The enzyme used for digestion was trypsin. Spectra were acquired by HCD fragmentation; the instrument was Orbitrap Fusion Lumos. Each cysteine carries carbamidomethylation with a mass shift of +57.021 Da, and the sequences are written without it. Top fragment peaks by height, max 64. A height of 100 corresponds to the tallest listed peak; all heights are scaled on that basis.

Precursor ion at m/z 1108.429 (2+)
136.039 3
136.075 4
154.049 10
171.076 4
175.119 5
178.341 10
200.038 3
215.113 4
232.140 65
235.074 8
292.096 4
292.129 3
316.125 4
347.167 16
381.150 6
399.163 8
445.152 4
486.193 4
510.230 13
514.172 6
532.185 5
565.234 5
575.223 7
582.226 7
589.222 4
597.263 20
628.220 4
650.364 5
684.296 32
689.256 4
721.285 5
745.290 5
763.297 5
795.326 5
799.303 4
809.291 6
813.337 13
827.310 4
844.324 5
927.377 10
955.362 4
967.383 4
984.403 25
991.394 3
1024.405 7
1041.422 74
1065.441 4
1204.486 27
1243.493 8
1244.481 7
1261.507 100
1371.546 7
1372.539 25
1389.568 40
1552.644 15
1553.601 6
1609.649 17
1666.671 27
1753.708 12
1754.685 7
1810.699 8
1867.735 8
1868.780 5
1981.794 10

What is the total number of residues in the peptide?
23 residues in total.

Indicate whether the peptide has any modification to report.
Yes, namely oxidation on M2.

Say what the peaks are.
175.119 is y1; 232.140 is y2; 347.167 is y3; 510.230 is y4; 597.263 is y5; 684.296 is y6; 813.337 is y7; 927.377 is y8; 984.403 is y9; 1041.422 is y10; 1204.486 is y11; 1261.507 is y12; 1389.568 is y13; 1552.644 is y14; 1609.649 is y15; 1666.671 is y16; 1753.708 is y17; 1867.735 is y19; 1981.794 is y21; 991.394 is y21++; 235.074 is b2; 292.096 is b3; 955.362 is b11; 215.113 is y2-NH3; 795.326 is y7-H2O; 967.383 is y9-NH3; 1024.405 is y10-NH3; 1243.493 is y12-H2O; 1244.481 is y12-NH3; 1371.546 is y13-H2O; 1372.539 is y13-NH3; 171.076 is b2-CH4SO; 399.163 is b6-CH4SO; 445.152 is b6-H2O; 486.193 is b7-CH4SO; 532.185 is b7-H2O; 763.297 is b10-CH4SO; 809.291 is b10-H2O; 292.129 is internal YQ; 136.075 is imm. Y

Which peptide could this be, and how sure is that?
SM[Oxidation]GGGGSGGYQGYGGNESSYDGR
Conf.: 99%
Not ruled out: none